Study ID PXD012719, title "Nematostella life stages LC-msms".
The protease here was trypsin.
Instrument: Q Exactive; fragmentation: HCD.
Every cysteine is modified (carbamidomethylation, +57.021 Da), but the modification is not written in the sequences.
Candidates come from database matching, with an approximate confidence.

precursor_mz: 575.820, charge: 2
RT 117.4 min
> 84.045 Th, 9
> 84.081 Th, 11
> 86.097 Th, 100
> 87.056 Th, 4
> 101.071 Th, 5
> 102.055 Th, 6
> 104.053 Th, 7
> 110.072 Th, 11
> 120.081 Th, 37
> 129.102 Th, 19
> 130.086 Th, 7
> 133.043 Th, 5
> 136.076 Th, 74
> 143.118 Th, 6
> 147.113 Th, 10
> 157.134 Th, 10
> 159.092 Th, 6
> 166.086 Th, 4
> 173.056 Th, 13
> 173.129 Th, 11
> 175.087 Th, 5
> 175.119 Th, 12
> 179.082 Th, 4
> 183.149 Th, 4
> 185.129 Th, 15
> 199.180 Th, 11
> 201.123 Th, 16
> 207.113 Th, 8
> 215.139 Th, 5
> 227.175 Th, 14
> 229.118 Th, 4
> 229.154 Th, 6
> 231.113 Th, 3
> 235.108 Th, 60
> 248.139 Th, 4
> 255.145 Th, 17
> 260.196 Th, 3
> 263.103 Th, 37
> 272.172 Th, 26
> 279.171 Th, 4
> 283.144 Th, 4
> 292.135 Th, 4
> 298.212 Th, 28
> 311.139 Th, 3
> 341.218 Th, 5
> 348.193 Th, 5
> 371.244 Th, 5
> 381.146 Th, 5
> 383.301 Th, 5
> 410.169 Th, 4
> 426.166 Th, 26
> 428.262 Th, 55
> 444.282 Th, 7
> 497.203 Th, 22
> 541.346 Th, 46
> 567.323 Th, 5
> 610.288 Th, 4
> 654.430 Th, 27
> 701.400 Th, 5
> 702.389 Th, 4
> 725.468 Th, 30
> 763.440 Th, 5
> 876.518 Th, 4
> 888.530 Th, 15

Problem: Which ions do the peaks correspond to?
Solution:
y1 +R 175.119
y2 +P 272.172
y3 +V 371.244
y4 +G 428.262
y5 +L 541.346
y6 +I 654.430
y7 +A 725.468
y8 +Y 888.530
b2 +DF 263.103
b3 +Y 426.166
b4 +A 497.203
b5 +I 610.288
y2-NH3 255.145
a2 235.108
AI-CO internal 157.134
AI internal 185.129
IL-CO internal 199.180
IL internal 227.175
FY-CO internal 283.144
AIL internal 298.212
FY internal 311.139
YAI internal 348.193
L/I immonium 86.097
F immonium 120.081
Y immonium 136.076

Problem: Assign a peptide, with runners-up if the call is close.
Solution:
  DFYAILGVPR - 90%

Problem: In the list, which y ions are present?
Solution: y1, y2, y3, y4, y5, y6, y7 and y8.

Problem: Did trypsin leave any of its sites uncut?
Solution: It has none.

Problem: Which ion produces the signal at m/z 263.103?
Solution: The peak at m/z 263.103 is the ion b2, which here means the first 2 residues (DF), charge 1+.

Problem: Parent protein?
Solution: J domain-containing protein (NEMVEDRAFT_v1g182231, A7RUW4), residues 25 to 34.